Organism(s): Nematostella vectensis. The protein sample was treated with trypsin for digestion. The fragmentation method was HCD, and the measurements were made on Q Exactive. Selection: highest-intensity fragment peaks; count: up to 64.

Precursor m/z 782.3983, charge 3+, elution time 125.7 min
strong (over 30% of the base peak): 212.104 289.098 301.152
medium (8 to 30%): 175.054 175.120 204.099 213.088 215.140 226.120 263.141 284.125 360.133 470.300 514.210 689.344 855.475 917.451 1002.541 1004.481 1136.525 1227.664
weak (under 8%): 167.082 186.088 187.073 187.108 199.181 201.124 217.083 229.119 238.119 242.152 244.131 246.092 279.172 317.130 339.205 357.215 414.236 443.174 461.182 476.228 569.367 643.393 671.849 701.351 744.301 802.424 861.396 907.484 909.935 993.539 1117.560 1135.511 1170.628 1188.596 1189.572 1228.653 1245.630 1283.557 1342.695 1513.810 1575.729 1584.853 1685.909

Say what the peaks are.
204.099,y2 +NA
301.152,y3 +P
414.236,y4 +L
1342.695,y13
671.849,y13++
907.484,y17++
175.054,b1 +[+43.0058]-M
289.098,b2 +N
360.133,b3 +A
461.182,b4 +T
1575.729,b15
909.935,b17++ +KD
186.088,y2-H2O
187.073,y2-NH3
284.125,y3-NH3
443.174,b4-H2O
514.210,b5-H2O
744.301,b7-H2O
201.124,DL-CO internal
212.104,PN internal
217.083,ES internal
229.119,DL internal
244.131,KD internal
357.215,KDL internal
470.300,KDLL internal

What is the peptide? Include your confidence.
[+43.0058]-MNATATELKGESEAVKDLLPNA
How sure: probable

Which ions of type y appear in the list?
y2, y3, y4, y13 and y17.

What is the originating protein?
Malate dehydrogenase, cytoplasmic (NEMVEDRAFT_v1g185681, A7S4V3), residues 312 to 333.